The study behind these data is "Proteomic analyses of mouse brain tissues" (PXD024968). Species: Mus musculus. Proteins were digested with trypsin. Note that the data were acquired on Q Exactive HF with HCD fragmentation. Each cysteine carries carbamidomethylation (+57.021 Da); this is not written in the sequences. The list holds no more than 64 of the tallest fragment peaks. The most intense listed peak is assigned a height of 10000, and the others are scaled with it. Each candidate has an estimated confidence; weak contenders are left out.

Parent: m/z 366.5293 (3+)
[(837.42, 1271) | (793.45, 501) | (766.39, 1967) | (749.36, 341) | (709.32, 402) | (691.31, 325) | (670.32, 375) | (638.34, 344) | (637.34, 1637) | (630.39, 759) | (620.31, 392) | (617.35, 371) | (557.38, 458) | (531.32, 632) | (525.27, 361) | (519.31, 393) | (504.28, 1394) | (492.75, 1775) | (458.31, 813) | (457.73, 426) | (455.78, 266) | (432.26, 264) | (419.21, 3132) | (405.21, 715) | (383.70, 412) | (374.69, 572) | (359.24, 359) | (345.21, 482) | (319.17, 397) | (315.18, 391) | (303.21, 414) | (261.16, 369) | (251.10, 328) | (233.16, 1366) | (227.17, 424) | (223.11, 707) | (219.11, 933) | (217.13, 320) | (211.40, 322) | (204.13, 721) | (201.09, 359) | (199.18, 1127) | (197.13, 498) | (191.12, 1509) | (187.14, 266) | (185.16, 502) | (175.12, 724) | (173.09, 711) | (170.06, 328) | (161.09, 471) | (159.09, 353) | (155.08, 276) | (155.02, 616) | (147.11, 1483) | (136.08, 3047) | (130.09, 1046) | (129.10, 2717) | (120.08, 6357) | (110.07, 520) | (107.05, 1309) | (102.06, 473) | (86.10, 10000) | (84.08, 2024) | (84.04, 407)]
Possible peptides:
  IFAENRYGK, probability 0.99
Mods: none | Molecular formula: C50H76N14O14 | Precursor error: -0.4 ppm | Matched intensity: 70% | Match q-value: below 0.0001 | From protein: Titin (Ttn, A2ASS6) | Protein positions: 26268-26276 | Residues whose order the peaks leave open: N5-Y7
Matched peaks:
84.04  imm. E-H2O
84.08  imm. K-NH3
86.10  imm. L/I
102.06  imm. E
120.08  imm. F
129.10  y1-H2O
130.09  y1-NH3
136.08  imm. Y
147.11  y1
173.09  int. AE-CO
191.12  int. FA-CO
201.09  int. AE
204.13  y2
219.11  int. FA
233.16  a2
261.16  b2
319.17  y5^2+
374.69  y6-H2O^2+
383.70  y6^2+
419.21  y7^2+
492.75  y8^2+
620.31  y5-NH3
637.34  y5
749.36  y6-NH3
766.39  y6
837.42  y7
Apparently also in the isolation window: ITSYVVEKR, charge 3, m/z 365.54; its peaks: y1 175.12, y2 303.21, y3 432.26, y4 531.32, y5 630.39, y6 793.45